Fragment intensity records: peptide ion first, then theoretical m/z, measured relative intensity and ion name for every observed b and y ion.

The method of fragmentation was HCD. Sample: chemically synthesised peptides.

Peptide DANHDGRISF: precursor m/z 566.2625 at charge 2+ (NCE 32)
  166.086 -> 14 = y1
  187.071 -> 18 = b2
  253.118 -> 14 = y2
  301.114 -> 3 = b3
  366.202 -> 1 = y3
  383.665 -> 25 = b7^2
  416.209 -> 82 = y7^2
  438.173 -> 12 = b4
  440.207 -> 9 = b8^2
  473.230 -> 38 = y8^2
  483.723 -> 21 = b9^2
  508.749 -> 23 = y9^2
  522.303 -> 1 = y4
  553.200 -> 14 = b5
  579.325 -> 61 = y5
  694.352 -> 100 = y6
  766.323 -> 5 = b7
  831.411 -> 48 = y7
  879.407 -> 3 = b8
  945.454 -> 16 = y8

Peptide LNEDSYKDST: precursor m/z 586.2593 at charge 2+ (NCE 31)
  120.066 -> 45 = y1
  207.098 -> 10 = y2
  228.134 -> 100 = b2
  357.177 -> 19 = b3
  450.219 -> 47 = y4
  472.204 -> 7 = b4
  472.696 -> 2 = y8^2
  483.214 -> 3 = b8^2
  526.730 -> 2 = b9^2
  529.717 -> 5 = y9^2
  559.236 -> 5 = b5
  613.283 -> 30 = y5
  700.315 -> 43 = y6
  722.299 -> 3 = b6
  815.342 -> 52 = y7
  944.384 -> 55 = y8
  965.421 -> 6 = b8
  1052.453 -> 6 = b9
  1058.427 -> 36 = y9

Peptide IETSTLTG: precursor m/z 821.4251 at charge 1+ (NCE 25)
  177.087 -> 11 = y2
  243.134 -> 43 = b2
  290.171 -> 10 = y3
  344.182 -> 51 = b3
  391.219 -> 13 = y4
  431.214 -> 15 = b4
  532.261 -> 100 = b5
  579.298 -> 36 = y6
  645.345 -> 85 = b6
  708.341 -> 3 = y7
  746.393 -> 38 = b7

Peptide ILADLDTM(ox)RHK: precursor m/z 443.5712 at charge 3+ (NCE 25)
  147.113 -> 2 = y1
  227.175 -> 11 = b2
  344.682 -> 3 = y5^2
  458.737 -> 11 = y7^2
  516.251 -> 7 = y8^2
  551.769 -> 100 = y9^2
  608.311 -> 52 = y10^2
  688.356 -> 2 = y5
  803.383 -> 2 = y6

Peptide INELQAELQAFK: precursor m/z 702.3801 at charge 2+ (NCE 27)
  147.113 -> 11 = y1
  228.134 -> 57 = b2
  294.181 -> 12 = y2
  357.177 -> 100 = b3
  365.218 -> 18 = y3
  467.753 -> 2 = y8^2
  470.261 -> 19 = b4
  493.277 -> 16 = y4
  524.295 -> 4 = y9^2
  598.320 -> 8 = b5
  606.361 -> 20 = y5
  645.838 -> 6 = y11^2
  669.357 -> 3 = b6
  735.404 -> 28 = y6
  798.399 -> 4 = b7
  806.441 -> 84 = y7
  911.483 -> 2 = b8
  934.499 -> 89 = y8
  1039.542 -> 1 = b9
  1047.583 -> 50 = y9
  1110.579 -> 2 = b10
  1176.626 -> 42 = y10
  1257.647 -> 1 = b11
  1290.669 -> 11 = y11

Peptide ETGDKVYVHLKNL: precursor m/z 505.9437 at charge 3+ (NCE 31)
  132.102 -> 33 = y1
  231.098 -> 20 = b2
  246.145 -> 23 = y2
  312.695 -> 65 = y5^2
  362.229 -> 10 = y6^2
  374.240 -> 36 = y3
  443.761 -> 11 = y7^2
  487.324 -> 44 = y4
  493.295 -> 15 = y8^2
  515.254 -> 9 = b9^2
  557.343 -> 37 = y9^2
  614.856 -> 7 = y10^2
  624.383 -> 100 = y5
  630.309 -> 10 = b6
  635.843 -> 20 = b11^2
  643.367 -> 69 = y11^2
  692.865 -> 72 = b12^2
  723.451 -> 11 = y6
  793.373 -> 12 = b7
  886.515 -> 10 = y7
  892.441 -> 10 = b8

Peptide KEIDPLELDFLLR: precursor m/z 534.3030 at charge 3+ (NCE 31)
  175.119 -> 16 = y1
  258.145 -> 2 = b2
  274.681 -> 5 = y4^2
  288.203 -> 25 = y2
  292.158 -> 9 = b5^2
  332.195 -> 1 = y5^2
  348.700 -> 3 = b6^2
  371.229 -> 10 = b3
  388.737 -> 4 = y6^2
  401.287 -> 35 = y3
  413.221 -> 5 = b7^2
  469.763 -> 1 = b8^2
  486.256 -> 53 = b4
  548.355 -> 76 = y4
  558.327 -> 2 = y9^2
  583.309 -> 50 = b5
  663.382 -> 100 = y5
  696.393 -> 51 = b6
  776.466 -> 56 = y6
  825.435 -> 54 = b7
  905.509 -> 39 = y7
  938.519 -> 2 = b8
  1053.546 -> 6 = b9
  1200.615 -> 1 = b10